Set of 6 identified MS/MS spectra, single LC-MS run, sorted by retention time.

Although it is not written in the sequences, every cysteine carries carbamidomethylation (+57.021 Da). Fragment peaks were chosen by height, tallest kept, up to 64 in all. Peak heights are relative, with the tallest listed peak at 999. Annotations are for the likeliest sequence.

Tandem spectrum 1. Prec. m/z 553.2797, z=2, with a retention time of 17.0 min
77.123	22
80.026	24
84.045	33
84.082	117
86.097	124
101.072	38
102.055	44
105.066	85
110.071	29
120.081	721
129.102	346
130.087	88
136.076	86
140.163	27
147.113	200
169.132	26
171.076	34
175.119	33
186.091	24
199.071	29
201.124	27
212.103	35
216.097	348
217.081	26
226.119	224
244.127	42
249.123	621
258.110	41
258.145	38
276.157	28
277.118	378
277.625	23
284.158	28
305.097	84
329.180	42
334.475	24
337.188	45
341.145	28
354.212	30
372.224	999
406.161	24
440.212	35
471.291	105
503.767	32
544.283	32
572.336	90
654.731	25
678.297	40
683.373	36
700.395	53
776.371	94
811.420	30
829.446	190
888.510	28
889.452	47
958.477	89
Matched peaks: 84.045 imm(E-H2O); 84.082 imm(K-NH3); 101.072 imm(Q); 102.055 imm(E); 120.081 imm(F); 129.102 y(1)-H2O; 130.087 y(1)-NH3; 147.113 y(1); 201.124 int. TV; 226.119 int. PQ; 249.123 a(2); 258.110 int. EQ; 258.145 y(2)-NH3; 277.118 b(2); 329.180 int. QTV; 354.212 y(3)-H2O; 372.224 y(3); 406.161 b(3); 471.291 y(4); 544.283 precursor-H2O^2+; 572.336 y(5); 683.373 y(6)-NH3; 700.395 y(6); 811.420 y(7)-H2O; 829.446 y(7); 958.477 y(8)
Shortlist: {"FEEQTVPQK": "99%"}
PTMs: none
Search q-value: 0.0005
Measured neutral mass: 1104.545 Da

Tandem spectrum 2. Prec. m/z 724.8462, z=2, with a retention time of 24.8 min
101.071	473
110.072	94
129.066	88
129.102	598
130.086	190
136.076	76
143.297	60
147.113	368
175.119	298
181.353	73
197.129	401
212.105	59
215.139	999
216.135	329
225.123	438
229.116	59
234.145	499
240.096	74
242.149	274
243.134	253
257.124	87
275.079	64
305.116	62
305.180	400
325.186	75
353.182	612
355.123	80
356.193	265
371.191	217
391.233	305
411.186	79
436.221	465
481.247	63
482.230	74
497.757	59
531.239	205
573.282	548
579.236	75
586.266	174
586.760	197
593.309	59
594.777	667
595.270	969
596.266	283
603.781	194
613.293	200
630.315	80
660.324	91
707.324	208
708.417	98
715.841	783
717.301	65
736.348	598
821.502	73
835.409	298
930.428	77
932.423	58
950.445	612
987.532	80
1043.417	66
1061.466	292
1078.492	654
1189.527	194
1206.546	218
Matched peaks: 101.071 imm(Q); 110.072 imm(H); 129.102 y(1)-H2O; 130.086 y(1)-NH3; 136.076 imm(Y); 147.113 y(1); 215.139 a(2); 216.135 y(2)-H2O; 225.123 b(2)-H2O; 234.145 y(2); 242.149 int. LQ; 243.134 b(2); 257.124 int. QQ; 305.180 y(3); 353.182 b(3)-H2O; 371.191 b(3); 436.221 y(4); 481.247 b(4)-H2O; 482.230 b(4)-NH3; 531.239 y(9)-NH3^2+; 573.282 y(5); 594.777 y(10)-H2O^2+; 595.270 y(10)-NH3^2+; 596.266 b(5)-H2O; 603.781 y(10)^2+; 660.324 y(11)^2+; 715.841 precursor-H2O^2+; 736.348 y(6); 835.409 y(7); 932.423 y(8)-H2O; 950.445 y(8); 1061.466 y(9)-NH3; 1078.492 y(9); 1189.527 y(10)-NH3; 1206.546 y(10)
Shortlist: {"ELQQDVYHMASK": "99%"}
PTMs: none
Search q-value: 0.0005
Measured neutral mass: 1447.678 Da

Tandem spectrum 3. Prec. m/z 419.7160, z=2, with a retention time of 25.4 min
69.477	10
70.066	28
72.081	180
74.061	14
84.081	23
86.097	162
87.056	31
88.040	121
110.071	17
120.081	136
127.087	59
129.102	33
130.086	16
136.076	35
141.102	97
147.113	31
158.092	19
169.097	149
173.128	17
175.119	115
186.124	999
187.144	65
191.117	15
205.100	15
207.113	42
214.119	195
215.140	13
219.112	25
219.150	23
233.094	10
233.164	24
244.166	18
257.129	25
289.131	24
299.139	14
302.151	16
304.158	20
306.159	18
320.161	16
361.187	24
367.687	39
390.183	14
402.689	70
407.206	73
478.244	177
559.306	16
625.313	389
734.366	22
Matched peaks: 72.081 imm(V); 74.061 imm(T); 87.056 a(1); 120.081 imm(F); 158.092 y(1)-NH3; 175.119 y(1); 186.124 a(2); 191.117 int. FA-CO; 205.100 int. TM-CO; 214.119 b(2); 219.112 int. FA; 233.094 int. TM; 289.131 y(2)-NH3; 302.151 int. FAT-H2O; 304.158 y(5)-H2O^2+; 306.159 y(2); 320.161 int. FAT; 361.187 b(3); 390.183 y(3)-NH3; 407.206 y(3); 478.244 y(4); 625.313 y(5)
Shortlist: {"NVFATMR": "99%"}
PTMs: none
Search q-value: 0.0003
Measured neutral mass: 837.417 Da

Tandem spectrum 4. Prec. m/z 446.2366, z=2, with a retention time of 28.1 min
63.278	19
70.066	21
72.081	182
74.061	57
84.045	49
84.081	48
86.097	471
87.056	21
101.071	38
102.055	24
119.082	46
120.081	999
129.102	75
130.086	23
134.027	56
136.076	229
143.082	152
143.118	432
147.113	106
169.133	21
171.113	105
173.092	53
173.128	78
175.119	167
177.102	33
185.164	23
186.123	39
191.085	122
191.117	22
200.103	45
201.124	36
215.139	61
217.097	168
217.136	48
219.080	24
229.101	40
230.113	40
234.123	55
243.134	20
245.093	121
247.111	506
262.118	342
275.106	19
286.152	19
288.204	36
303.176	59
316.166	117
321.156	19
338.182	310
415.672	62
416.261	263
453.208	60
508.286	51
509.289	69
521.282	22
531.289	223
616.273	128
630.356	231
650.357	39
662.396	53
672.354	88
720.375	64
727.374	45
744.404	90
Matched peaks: 72.081 imm(V); 84.045 imm(Q-NH3); 86.097 imm(L/I); 87.056 imm(N); 101.071 imm(Q); 120.081 imm(F); 175.119 y(1); 234.123 a(2); 245.093 b(2)-NH3; 262.118 b(2); 286.152 y(2)-NH3; 303.176 y(2); 416.261 y(3); 531.289 y(4); 630.356 y(5); 727.374 y(6)-NH3; 744.404 y(6)
Shortlist: {"FNVDLQR": "99%"}
PTMs: none
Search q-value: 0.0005
Measured neutral mass: 890.459 Da

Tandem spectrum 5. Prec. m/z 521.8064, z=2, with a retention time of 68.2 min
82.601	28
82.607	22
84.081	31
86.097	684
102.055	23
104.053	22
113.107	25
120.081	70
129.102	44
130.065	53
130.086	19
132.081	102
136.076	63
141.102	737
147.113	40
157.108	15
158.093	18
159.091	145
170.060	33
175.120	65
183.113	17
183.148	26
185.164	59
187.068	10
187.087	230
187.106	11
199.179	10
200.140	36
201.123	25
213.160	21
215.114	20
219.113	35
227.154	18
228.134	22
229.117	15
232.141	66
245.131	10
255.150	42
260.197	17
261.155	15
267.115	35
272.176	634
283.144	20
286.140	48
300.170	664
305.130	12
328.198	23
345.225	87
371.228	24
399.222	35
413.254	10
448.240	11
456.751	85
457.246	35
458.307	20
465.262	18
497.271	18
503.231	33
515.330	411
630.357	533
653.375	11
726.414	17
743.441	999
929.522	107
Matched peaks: 86.097 imm(L/I); 157.108 y(1)-H2O; 158.093 y(1)-NH3; 159.091 imm(W); 175.120 y(1); 201.123 int. LD-CO; 215.114 y(2)-NH3; 229.117 int. LD; 232.141 y(2); 272.176 a(2); 286.140 int. LDG; 300.170 b(2); 328.198 y(3)-NH3; 345.225 y(3); 399.222 int. LDGI; 413.254 b(3); 456.751 y(8)-NH3^2+; 458.307 y(4); 465.262 y(8)^2+; 515.330 y(5); 630.357 y(6); 726.414 y(7)-NH3; 743.441 y(7); 929.522 y(8)
Shortlist: {"LWLDGIIGR": "99%"}
PTMs: none
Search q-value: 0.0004
Measured neutral mass: 1041.598 Da

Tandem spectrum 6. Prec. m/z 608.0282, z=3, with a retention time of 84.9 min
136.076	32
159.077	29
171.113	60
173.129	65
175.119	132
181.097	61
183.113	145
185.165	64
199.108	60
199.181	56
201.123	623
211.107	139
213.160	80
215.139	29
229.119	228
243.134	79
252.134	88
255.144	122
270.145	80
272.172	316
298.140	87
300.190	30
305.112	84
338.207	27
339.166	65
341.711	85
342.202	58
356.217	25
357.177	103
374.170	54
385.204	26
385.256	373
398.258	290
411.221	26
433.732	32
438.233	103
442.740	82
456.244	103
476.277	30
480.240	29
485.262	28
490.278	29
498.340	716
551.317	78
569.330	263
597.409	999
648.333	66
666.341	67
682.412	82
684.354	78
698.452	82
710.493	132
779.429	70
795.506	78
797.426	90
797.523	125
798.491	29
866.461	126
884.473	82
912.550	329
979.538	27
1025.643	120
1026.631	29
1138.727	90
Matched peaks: 159.077 int. AS; 171.113 int. PT-CO; 175.119 y(1); 181.097 int. PT-H2O; 185.165 int. VL-CO; 199.108 int. PT; 201.123 a(2); 211.107 b(2)-H2O; 213.160 int. VL; 229.119 b(2); 252.134 int. PTA-H2O; 255.144 y(2)-NH3; 270.145 int. PTA; 272.172 y(2); 300.190 int. SVL; 342.202 int. LID; 357.177 int. PTAS; 385.256 y(3); 456.244 int. PTASV; 480.240 b(5)-H2O; 498.340 y(4); 569.330 int. PTASVL; 597.409 y(5); 666.341 b(7)-H2O; 684.354 b(7); 710.493 y(6); 779.429 b(8)-H2O; 797.523 y(7); 912.550 y(8); 1025.643 y(9); 1138.727 y(10)
Shortlist: {"EVPTASVLIDSIVLIPR": "99%"}
PTMs: none
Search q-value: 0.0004
Measured neutral mass: 1821.063 Da

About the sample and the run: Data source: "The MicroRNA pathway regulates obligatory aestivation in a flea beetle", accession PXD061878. The sample is from Psylliodes chrysocephalus. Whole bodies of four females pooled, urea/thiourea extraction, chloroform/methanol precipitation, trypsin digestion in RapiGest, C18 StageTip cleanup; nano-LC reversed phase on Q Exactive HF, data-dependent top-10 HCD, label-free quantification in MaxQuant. The sample: material: whole body, adult females (pool of 4). Proteolysis: trypsin. These are HCD spectra.